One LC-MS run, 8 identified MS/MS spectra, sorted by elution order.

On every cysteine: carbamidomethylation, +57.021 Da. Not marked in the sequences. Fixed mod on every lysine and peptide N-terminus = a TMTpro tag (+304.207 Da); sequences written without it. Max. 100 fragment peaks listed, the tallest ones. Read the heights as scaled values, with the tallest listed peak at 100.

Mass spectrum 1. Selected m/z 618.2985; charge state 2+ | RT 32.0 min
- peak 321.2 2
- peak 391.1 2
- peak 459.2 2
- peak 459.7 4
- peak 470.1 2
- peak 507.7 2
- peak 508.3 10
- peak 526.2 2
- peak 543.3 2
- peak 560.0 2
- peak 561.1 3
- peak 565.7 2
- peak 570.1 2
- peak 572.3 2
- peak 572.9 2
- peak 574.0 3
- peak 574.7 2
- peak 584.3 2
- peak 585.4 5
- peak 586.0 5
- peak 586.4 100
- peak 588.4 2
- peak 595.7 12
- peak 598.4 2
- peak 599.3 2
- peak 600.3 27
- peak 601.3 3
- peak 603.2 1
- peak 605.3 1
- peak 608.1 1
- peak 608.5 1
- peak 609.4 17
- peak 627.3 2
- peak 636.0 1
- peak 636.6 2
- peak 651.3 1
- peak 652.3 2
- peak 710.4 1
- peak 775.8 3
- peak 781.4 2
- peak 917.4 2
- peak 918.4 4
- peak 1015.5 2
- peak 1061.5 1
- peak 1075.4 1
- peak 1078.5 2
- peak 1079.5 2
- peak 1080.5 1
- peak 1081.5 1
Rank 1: EM(+15.99)ETYSR (85%)
Monoisotopic mass: 1234.5824 Da | Mass error: +0.0 ppm | Source protein: Threonine--tRNA ligase (thrS, A0A291Q4A5)
Assigned peaks: 609.4 -> precursor-H2O^2+ | 508.3 -> y4-H2O | 526.2 -> y4

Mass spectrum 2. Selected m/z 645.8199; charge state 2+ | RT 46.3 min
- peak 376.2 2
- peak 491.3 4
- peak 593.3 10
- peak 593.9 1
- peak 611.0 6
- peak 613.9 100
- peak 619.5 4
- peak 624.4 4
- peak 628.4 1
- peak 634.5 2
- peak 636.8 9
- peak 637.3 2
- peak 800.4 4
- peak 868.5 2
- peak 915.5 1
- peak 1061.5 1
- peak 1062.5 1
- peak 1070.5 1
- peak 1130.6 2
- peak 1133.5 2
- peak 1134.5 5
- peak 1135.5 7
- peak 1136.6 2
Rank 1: ADFTEM(+15.99)TR (90%)
Monoisotopic mass: 1289.6246 Da | Mass error: +0.5 ppm | Source protein: Translation elongation factor G-related protein (KY5_1312, A0A291Q3J0)
Assigned peaks: 636.8 -> precursor-H2O^2+ | 491.3 -> b2 | 800.4 -> y6 | 868.5 -> b5

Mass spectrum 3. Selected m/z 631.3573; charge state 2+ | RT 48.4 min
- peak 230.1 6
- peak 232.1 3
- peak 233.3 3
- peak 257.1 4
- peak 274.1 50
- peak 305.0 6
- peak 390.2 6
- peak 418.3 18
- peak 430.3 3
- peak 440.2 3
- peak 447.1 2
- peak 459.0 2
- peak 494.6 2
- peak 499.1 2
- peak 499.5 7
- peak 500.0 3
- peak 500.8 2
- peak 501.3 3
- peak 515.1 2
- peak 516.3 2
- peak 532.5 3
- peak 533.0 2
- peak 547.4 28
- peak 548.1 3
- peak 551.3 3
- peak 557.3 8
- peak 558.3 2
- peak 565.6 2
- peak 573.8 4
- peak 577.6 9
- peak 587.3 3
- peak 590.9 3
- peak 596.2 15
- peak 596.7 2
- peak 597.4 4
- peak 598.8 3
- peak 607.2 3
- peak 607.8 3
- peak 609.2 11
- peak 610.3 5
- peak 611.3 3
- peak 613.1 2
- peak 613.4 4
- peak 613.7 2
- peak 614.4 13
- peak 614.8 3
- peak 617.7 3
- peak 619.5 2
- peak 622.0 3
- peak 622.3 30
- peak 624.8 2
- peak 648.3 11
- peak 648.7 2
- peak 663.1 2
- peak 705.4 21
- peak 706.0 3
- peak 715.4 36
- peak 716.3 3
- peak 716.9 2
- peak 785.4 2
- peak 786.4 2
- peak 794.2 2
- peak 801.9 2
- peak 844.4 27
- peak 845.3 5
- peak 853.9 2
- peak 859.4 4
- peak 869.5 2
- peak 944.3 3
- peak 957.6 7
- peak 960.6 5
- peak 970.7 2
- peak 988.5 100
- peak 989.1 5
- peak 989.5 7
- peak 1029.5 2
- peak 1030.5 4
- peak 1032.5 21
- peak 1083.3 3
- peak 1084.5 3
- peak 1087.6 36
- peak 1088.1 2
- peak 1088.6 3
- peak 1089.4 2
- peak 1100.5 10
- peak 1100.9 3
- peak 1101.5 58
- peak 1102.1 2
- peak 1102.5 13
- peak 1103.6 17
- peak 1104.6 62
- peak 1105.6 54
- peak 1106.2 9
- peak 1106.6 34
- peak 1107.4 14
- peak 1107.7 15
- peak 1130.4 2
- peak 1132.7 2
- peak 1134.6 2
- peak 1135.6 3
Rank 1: LETGPGEVR (99%)
Monoisotopic mass: 1260.6999 Da | Mass error: +0.2 ppm | Source protein: PAS domain-containing protein (KY5_6797, A0A291QK52)
Assigned peaks: 988.5 -> b7 | 274.1 -> y2 | 1087.6 -> b8 | 715.4 -> y7 | 622.3 -> precursor-H2O^2+ | 547.4 -> b2 | 844.4 -> y8 | 705.4 -> b4 | 418.3 -> b1 | 614.4 -> y6 | 648.3 -> b3 | 557.3 -> y5 | 845.3 -> y8 M+1 | 716.3 -> y7 M+1 | 558.3 -> y5 M+1

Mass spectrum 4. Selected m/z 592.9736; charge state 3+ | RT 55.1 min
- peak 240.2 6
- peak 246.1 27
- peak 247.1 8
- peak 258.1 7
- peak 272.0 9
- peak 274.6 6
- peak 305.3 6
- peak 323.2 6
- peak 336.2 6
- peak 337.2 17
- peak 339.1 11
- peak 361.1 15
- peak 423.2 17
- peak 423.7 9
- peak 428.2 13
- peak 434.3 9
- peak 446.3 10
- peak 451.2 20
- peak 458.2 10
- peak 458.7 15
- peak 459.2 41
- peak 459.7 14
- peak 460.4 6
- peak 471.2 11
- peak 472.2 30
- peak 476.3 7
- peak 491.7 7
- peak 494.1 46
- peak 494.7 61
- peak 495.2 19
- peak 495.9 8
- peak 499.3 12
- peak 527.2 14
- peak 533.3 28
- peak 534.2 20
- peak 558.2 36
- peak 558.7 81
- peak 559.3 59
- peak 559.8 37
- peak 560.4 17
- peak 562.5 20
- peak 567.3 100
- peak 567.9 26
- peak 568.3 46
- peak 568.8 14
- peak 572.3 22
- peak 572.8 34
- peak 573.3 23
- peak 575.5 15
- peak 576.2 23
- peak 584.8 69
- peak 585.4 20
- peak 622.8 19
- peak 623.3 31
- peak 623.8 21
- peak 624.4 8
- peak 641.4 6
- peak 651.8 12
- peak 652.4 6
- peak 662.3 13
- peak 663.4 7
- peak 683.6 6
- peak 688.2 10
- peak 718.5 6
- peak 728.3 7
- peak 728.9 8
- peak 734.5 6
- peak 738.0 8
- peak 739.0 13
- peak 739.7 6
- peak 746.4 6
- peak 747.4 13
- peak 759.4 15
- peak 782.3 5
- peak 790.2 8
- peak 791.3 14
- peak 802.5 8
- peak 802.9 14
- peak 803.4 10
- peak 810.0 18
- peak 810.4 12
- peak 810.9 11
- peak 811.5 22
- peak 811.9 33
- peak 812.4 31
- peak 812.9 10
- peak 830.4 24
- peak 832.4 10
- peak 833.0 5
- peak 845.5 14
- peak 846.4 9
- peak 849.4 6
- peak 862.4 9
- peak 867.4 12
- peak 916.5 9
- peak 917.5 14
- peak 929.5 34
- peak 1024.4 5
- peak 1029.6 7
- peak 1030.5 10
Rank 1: QELAVAAEAGGDDAR (90%)
Monoisotopic mass: 1775.8974 Da | Mass error: +0.9 ppm | Source protein: Toxin-antitoxin system HicB family antitoxin (KY5_5707, A0A291QH09)
Assigned peaks: 558.7 -> b8^2+ | 494.7 -> b7^2+ | 623.3 -> b10^2+ | 533.3 -> y5 | 246.1 -> y2 | 572.3 -> y6-H2O | 361.1 -> y3 | 845.5 -> b5 | 846.4 -> b5 M+1 | 916.5 -> b6 | 790.2 -> y8 | 476.3 -> y4 | 746.4 -> b4

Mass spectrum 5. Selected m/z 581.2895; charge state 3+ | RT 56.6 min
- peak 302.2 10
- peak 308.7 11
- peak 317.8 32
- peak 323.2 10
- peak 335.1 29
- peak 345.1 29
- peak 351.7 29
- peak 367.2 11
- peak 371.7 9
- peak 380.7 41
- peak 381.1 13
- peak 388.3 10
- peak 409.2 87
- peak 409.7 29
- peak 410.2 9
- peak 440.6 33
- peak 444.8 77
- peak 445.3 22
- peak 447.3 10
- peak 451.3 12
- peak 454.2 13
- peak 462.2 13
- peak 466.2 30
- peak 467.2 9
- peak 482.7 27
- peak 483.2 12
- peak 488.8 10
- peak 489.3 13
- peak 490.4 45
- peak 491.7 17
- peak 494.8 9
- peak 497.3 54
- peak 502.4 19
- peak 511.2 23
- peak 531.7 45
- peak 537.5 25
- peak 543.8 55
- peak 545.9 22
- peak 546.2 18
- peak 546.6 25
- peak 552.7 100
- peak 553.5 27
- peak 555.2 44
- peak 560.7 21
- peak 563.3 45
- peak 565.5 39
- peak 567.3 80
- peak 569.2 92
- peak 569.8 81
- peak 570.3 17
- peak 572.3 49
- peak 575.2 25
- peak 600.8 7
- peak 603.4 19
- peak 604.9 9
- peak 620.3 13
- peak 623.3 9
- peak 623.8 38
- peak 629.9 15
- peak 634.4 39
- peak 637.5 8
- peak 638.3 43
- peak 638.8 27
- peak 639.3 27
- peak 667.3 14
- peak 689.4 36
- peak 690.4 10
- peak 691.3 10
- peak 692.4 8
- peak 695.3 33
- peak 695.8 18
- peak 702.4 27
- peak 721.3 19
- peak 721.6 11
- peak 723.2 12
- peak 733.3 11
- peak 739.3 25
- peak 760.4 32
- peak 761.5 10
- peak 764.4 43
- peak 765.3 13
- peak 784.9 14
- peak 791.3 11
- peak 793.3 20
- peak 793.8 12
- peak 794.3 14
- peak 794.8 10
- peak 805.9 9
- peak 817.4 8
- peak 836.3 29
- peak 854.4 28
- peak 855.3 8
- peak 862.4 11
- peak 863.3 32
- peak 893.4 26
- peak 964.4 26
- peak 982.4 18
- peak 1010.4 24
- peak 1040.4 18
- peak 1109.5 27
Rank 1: AAELAGADTATMCR (99%)
Monoisotopic mass: 1740.8459 Da | Mass error: +0.4 ppm | Source protein: Peptidase S45, penicillin amidase (KY5_0653c, A0A291Q1Q8)
Assigned peaks: 552.7 -> b9^2+ | 567.3 -> y4 | 444.8 -> b7^2+ | 543.8 -> b9-H2O^2+ | 638.3 -> y5 | 689.4 -> b4 | 760.4 -> b5 | 466.2 -> y3 | 335.1 -> y2 | 854.4 -> y7 | 638.8 -> b11^2+ | 739.3 -> y6 | 502.4 -> b8^2+ | 982.4 -> y9 | 491.7 -> y9^2+ | 620.3 -> y5-H2O | 761.5 -> b5 M+1 | 690.4 -> b4 M+1 | 447.3 -> b2 | 467.2 -> y3 M+1 | 855.3 -> y7 M+1 | 817.4 -> b6

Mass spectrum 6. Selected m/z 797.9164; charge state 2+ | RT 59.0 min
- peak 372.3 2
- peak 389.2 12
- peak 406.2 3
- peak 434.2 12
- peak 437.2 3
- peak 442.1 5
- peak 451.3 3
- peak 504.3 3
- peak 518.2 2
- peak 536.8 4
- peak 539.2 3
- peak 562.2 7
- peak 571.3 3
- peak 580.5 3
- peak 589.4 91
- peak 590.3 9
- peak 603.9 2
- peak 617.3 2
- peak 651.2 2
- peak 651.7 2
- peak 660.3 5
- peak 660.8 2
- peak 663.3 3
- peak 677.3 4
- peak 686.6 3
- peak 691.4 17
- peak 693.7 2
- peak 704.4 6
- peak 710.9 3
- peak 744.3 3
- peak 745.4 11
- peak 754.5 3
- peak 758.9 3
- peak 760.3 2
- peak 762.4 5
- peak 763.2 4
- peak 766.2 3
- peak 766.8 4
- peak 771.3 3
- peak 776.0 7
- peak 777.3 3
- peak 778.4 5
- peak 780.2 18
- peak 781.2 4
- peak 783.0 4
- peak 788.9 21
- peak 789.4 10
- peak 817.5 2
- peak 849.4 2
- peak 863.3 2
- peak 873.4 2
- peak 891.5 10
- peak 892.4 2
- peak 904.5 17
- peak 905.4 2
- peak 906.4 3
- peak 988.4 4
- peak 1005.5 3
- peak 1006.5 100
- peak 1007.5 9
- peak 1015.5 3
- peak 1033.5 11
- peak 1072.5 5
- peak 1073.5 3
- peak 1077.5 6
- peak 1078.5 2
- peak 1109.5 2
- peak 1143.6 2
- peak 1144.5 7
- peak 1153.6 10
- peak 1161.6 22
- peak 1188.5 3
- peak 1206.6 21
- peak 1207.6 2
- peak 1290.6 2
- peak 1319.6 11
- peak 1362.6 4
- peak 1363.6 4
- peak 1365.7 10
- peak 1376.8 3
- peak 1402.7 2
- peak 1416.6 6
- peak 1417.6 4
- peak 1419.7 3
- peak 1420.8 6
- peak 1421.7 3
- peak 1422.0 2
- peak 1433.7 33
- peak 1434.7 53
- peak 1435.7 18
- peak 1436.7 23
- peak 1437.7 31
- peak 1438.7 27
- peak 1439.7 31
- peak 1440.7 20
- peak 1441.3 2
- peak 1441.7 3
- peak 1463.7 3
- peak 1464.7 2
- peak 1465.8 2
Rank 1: EQESLDAELTR (99%)
Monoisotopic mass: 1593.8171 Da | Mass error: +0.7 ppm | Source protein: Nuclease SbcCD subunit C (KY5_0430c, A0A291Q1S1)
Assigned peaks: 1006.5 -> b6 | 589.4 -> y5 | 1161.6 -> y10 | 1206.6 -> b8 | 788.9 -> precursor-H2O^2+ | 904.5 -> y8 | 691.4 -> b3 | 434.2 -> b1 | 389.2 -> y3 | 1033.5 -> y9 | 1319.6 -> b9 | 891.5 -> b5 | 590.3 -> y5 M+1 | 1007.5 -> b6 M+1 | 1144.5 -> y10-NH3 | 562.2 -> b2 | 1420.8 -> b10 | 1077.5 -> b7 | 704.4 -> y6 | 778.4 -> b4 | 988.4 -> b6-H2O | 406.2 -> a1 | 571.3 -> y5-H2O | 1188.5 -> b8-H2O | 1421.7 -> b10 M+1 | 663.3 -> a3 | 1015.5 -> y9-H2O | 760.3 -> b4-H2O | 1143.6 -> y10-H2O | 873.4 -> b5-H2O | 1207.6 -> b8 M+1 | 1402.7 -> b10-H2O | 892.4 -> b5 M+1 | 518.2 -> y4 | 905.4 -> y8 M+1 | 1078.5 -> b7 M+1 | 372.3 -> y3-NH3

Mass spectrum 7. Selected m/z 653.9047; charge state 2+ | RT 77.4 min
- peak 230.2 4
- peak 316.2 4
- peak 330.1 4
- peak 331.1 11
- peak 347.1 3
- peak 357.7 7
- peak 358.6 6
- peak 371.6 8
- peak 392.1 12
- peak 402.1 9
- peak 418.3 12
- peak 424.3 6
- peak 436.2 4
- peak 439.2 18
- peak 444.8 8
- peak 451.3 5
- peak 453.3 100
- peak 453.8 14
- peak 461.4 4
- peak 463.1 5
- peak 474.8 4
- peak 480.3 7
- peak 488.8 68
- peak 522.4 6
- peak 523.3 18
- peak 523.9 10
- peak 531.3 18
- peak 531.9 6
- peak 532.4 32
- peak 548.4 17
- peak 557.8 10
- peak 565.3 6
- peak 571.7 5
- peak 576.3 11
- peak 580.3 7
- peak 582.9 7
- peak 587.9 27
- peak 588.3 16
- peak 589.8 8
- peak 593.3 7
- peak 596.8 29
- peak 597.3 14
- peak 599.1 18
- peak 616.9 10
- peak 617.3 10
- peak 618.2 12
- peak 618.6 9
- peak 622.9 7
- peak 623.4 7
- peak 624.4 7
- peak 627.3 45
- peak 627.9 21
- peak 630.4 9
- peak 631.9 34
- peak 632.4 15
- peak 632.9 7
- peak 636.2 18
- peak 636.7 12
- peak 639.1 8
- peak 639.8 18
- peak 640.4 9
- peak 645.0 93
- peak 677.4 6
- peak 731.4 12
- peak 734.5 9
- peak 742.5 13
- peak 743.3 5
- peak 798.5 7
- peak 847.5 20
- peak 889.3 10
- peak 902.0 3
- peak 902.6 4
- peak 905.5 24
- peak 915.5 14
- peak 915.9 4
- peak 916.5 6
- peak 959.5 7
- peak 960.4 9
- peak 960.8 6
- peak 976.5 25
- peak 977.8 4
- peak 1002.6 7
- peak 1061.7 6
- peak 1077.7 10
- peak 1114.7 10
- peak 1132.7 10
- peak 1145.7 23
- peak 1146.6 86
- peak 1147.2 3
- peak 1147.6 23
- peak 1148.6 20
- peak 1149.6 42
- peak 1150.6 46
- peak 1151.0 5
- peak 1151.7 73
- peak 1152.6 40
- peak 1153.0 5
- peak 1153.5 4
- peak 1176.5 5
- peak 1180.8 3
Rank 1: SALTGLLTAR (90%)
Monoisotopic mass: 1305.7941 Da | Mass error: +0.6 ppm | Source protein: CAIB/BAIF family protein (KY5_0316c, A0A291Q1H5)
Assigned peaks: 645.0 -> precursor-H2O^2+ | 847.5 -> b6 | 548.4 -> a3 | 915.5 -> y9 | 392.1 -> b1 | 731.4 -> y7 | 576.3 -> b3 | 1132.7 -> b9 | 1114.7 -> b9-H2O | 960.4 -> b7 | 630.4 -> y6 | 734.5 -> b5 | 677.4 -> b4 | 1061.7 -> b8 | 330.1 -> y3-NH3 | 347.1 -> y3

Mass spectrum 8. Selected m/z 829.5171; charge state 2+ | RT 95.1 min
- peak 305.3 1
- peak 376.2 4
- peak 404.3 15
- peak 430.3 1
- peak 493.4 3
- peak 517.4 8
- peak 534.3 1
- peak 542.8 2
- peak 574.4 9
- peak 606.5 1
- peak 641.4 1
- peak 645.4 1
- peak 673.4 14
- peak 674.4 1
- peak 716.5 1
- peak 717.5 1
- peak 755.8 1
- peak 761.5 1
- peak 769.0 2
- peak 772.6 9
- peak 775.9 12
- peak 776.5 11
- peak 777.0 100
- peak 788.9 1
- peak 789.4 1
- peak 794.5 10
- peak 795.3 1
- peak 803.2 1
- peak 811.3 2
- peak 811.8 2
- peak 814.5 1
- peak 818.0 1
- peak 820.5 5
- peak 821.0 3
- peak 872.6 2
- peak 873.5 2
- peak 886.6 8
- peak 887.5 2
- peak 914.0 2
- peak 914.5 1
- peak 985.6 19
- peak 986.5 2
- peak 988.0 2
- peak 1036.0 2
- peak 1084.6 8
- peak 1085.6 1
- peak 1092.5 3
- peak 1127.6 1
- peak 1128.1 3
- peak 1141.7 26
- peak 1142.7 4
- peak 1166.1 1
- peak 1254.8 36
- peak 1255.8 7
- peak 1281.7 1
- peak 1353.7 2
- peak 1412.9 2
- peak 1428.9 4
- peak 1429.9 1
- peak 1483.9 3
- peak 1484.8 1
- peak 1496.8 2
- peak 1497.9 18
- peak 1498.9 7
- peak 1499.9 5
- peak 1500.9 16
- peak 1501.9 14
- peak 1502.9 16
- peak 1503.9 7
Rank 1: VLGVVNVVGSAIAR (99%)
Monoisotopic mass: 1657.0211 Da | Mass error: -0.9 ppm | Source protein: Glutamine--fructose-6-phosphate aminotransferase [isomerizing] (glmS, A0ABY3WT62)
Assigned peaks: 1254.8 -> y13 | 1141.7 -> y12 or b9 | 985.6 -> y10 or b7 | 404.3 -> b1 | 673.4 -> y7 or b4 | 772.6 -> b5 or y8 | 574.4 -> y6 or b3 | 1084.6 -> y11 | 886.6 -> y9 or b6 | 1255.8 -> y13 M+1 | 820.5 -> precursor-H2O^2+ | 376.2 -> a1 | 493.4 -> y10^2+ | 1483.9 -> b13 | 542.8 -> y11^2+ | 1412.9 -> b12 | 1085.6 -> y11 M+1 | 1484.8 -> b13 M+1 | 430.3 -> y4

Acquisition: Sample species: Streptomyces formicae. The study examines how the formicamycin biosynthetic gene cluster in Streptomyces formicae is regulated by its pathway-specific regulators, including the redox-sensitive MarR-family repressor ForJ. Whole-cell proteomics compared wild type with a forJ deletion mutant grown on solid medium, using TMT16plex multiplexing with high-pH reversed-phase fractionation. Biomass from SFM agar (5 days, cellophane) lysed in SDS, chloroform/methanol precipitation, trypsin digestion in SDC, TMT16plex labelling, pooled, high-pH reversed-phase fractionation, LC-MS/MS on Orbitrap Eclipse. Recorded for this sample: material: whole-cell biomass; medium: SFM agar; time: 5 days growth. Enzyme used for proteolysis: trypsin. The mass spectrometer used was Orbitrap Eclipse, with CID as the fragmentation method. Low-resolution MS/MS; allow 0.5 m/z on fragment masses.